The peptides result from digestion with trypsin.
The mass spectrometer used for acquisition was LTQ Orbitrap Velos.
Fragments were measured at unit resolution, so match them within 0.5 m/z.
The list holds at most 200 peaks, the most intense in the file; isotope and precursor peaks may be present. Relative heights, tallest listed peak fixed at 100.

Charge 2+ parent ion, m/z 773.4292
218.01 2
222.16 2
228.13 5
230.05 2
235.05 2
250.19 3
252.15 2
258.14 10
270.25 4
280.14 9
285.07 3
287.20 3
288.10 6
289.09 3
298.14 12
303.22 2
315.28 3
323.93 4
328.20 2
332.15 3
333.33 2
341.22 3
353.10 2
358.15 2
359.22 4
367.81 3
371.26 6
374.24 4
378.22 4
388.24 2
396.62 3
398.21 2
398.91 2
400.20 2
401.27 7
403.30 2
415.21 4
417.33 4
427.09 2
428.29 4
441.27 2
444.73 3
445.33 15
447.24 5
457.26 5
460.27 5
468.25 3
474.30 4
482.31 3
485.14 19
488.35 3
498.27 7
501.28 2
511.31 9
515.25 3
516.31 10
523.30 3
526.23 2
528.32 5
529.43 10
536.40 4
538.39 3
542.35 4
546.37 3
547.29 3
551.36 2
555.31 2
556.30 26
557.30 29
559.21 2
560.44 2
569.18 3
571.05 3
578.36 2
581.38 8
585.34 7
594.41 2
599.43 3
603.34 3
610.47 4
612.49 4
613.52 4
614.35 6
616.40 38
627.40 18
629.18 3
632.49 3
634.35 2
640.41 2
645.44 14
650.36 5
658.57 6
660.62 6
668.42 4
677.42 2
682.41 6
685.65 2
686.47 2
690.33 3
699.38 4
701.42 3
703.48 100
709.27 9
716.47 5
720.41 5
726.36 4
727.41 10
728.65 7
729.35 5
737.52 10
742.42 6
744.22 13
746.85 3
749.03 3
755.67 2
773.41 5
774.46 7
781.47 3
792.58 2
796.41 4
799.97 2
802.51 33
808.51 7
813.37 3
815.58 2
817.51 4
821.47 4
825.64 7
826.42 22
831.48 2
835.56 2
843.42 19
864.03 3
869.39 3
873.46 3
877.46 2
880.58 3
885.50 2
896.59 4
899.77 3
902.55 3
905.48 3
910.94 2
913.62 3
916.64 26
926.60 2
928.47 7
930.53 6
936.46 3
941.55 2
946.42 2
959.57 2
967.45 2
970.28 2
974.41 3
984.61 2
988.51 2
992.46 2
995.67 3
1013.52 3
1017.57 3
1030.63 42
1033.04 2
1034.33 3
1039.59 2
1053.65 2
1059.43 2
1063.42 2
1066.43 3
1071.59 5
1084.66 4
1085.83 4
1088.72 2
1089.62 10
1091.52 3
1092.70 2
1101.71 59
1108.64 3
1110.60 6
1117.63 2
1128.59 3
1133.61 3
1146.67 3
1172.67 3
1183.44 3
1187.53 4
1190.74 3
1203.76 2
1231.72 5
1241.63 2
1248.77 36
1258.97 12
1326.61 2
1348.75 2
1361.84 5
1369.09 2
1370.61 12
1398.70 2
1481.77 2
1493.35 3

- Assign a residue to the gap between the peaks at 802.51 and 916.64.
  Peak-to-peak difference 114.13; matches asparagine (N), residue mass 114.04.

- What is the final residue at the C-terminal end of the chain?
  That is arginine (R).

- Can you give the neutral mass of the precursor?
  1544.844 Da, obtained as 2 × (m/z − 1.00728).

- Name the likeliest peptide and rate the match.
  SPIFANNVSSQILR
Estimated probability: 0.99

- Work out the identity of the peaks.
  {"280.14": "b3-H2O", "298.14": "b3", "401.27": "y3", "417.33": "a4", "445.33": "b4", "488.35": "a5", "498.27": "b5-H2O", "511.31": "y4-H2O", "516.31": "b5", "529.43": "y4", "599.43": "y5-NH3", "616.40": "y5", "703.48": "y6", "727.41": "b7-NH3", "802.51": "y7", "826.42": "b8-NH3", "843.42": "b8", "916.64": "y8", "930.53": "b9", "1017.57": "b10", "1030.63": "y9", "1084.66": "y10-NH3", "1101.71": "y10", "1128.59": "b11-NH3", "1231.72": "y11-NH3", "1248.77": "y11", "1361.84": "y12"}

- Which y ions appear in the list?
  y3, y4, y5, y6, y7, y8, y9, y10, y11 and y12.

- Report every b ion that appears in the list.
  b3, b4, b5, b8, b9 and b10.

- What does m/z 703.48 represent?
  The peak at m/z 703.48 is y6: the last 6 residues (SSQILR), charge 1+.

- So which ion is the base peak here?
  The m/z 703.48 peak is y6, meaning the last 6 residues (SSQILR), charge 1+.